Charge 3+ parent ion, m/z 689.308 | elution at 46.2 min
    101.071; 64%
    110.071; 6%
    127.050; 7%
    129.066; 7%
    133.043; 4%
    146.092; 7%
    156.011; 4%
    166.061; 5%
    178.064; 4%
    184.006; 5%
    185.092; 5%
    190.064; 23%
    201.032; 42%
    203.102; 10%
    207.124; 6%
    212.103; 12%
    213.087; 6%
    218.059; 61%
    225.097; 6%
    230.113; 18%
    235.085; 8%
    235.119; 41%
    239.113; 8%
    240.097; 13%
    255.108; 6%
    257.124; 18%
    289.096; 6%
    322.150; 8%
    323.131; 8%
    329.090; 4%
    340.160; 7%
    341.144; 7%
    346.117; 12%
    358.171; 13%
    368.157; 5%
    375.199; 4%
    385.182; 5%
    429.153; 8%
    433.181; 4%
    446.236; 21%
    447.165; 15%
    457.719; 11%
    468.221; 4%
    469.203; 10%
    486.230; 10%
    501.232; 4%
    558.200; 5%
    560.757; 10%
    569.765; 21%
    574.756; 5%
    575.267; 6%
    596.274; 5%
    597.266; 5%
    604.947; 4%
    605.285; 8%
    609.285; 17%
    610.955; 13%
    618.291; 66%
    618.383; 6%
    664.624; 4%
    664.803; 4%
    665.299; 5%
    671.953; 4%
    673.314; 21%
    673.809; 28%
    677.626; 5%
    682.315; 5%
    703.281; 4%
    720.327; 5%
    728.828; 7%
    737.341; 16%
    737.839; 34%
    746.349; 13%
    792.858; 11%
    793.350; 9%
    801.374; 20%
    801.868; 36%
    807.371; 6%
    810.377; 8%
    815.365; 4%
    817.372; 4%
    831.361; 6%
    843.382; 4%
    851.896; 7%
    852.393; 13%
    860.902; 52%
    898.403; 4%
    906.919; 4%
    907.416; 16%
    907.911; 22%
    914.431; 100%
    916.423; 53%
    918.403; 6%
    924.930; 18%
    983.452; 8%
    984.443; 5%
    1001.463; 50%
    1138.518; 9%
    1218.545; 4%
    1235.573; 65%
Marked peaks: 101.07 -> imm(Q); 110.07 -> imm(H); 133.04 -> imm(C(cam)); 185.09 -> y(2)-H2O; 190.06 -> a(2); 203.10 -> y(2); 207.12 -> internal PH-CO; 212.10 -> internal QT-H2O; 218.06 -> b(2); 225.10 -> internal HS; 230.11 -> internal QT; 235.12 -> internal PH; 257.12 -> internal QQ; 289.10 -> internal C(+57.02)Q; 322.15 -> internal PHS; 329.09 -> b(3)-NH3; 340.16 -> internal PQN; 346.12 -> b(3); 358.17 -> internal QTQ; 385.18 -> internal QQQ; 429.15 -> b(4)-H2O; 446.24 -> y(4); 447.17 -> b(4); 457.72 -> y(8)++; 469.20 -> internal PQNE; 486.23 -> internal QTQQ; 501.23 -> y(9)++; 558.20 -> b(5)-NH3; 560.76 -> y(10)-H2O++; 569.77 -> y(10)++; 609.29 -> y(11)-H2O++; 618.29 -> y(11)++; 673.31 -> y(12)-H2O++; 673.81 -> y(12)-NH3++; 682.32 -> y(12)++; 703.28 -> b(6); 737.34 -> y(13)-H2O++; 737.84 -> y(13)-NH3++; 746.35 -> y(13)++; 801.37 -> y(14)-H2O++; 801.87 -> y(14)-NH3++; 810.38 -> y(14)++; 817.37 -> y(7); 851.90 -> y(15)-H2O++; 852.39 -> y(15)-NH3++; 860.90 -> y(15)++; 914.43 -> y(8); 916.42 -> y(16)-NH3++; 924.93 -> y(16)++; 983.45 -> y(9)-H2O; 984.44 -> y(9)-NH3; 1001.46 -> y(9); 1138.52 -> y(10); 1218.55 -> y(11)-NH3; 1235.57 -> y(11)
Suggested sequence: GC(+57.02)QTQQQPHSPQNESRPS (very high, 99%)
PTMs: carbamidomethylation on C2; Calculated monoisotopic mass: 2064.9032 Da; Species: Homo sapiens; Residues whose order the peaks leave open: G1-C2, Q12-E14, S15-R16, P17-S18

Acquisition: Biological source: Homo sapiens. Sample details: material: ejaculated spermatozoa. Fragmentation technique: HCD.